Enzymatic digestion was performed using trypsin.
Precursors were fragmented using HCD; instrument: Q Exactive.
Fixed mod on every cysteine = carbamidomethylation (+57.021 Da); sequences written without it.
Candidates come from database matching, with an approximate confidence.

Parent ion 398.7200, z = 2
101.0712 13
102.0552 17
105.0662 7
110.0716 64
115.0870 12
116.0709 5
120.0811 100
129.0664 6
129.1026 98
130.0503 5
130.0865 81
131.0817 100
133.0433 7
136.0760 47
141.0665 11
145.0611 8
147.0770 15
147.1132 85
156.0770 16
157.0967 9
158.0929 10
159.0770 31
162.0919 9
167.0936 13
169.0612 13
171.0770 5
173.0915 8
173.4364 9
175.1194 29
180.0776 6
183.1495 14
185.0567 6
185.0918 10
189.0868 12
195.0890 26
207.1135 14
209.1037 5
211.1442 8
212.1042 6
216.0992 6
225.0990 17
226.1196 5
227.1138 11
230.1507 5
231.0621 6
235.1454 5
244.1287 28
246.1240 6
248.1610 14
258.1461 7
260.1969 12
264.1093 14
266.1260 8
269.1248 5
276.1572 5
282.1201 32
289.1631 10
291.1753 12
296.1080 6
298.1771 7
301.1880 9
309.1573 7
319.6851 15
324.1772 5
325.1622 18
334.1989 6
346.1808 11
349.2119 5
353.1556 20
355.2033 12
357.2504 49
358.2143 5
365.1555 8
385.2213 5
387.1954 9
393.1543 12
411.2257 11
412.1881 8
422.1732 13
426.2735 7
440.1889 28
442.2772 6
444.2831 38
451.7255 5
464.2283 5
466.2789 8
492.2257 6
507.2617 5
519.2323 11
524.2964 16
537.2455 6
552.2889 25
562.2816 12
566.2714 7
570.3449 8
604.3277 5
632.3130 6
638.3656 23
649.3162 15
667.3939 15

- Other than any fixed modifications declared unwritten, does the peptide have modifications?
  Nope.

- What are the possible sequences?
  SAGHSPLK, confident, 99%

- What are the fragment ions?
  {"147.1132": "y1", "260.1969": "y2", "357.2504": "y3", "444.2831": "y4", "291.1753": "y5^2+", "638.3656": "y6", "319.6851": "y6^2+", "355.2033": "y7^2+", "159.0770": "b2", "216.0992": "b3", "353.1556": "b4", "440.1889": "b5", "537.2455": "b6", "269.1248": "b6^2+", "129.1026": "y1-18", "130.0865": "y1-17", "426.2735": "y4-18", "141.0665": "b2-18", "422.1732": "b5-18", "519.2323": "b6-18", "632.3130": "b7-18", "131.0817": "a2", "325.1622": "a4", "264.1093": "internal-GHS-18", "266.1260": "internal-AGH", "282.1201": "internal-GHS", "298.1771": "internal-SPL", "110.0716": "H immonium"}

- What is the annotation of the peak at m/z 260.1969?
  Peak m/z 260.1969 -> y2: the last 2 residues (LK), charge 1+.

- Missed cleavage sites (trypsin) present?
  No missed sites.

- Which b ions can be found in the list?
  b2, b3, b4, b5 and b6.

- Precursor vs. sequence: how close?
  The theoretical value, m/z 398.7192, yields a relative error of +1.9 ppm.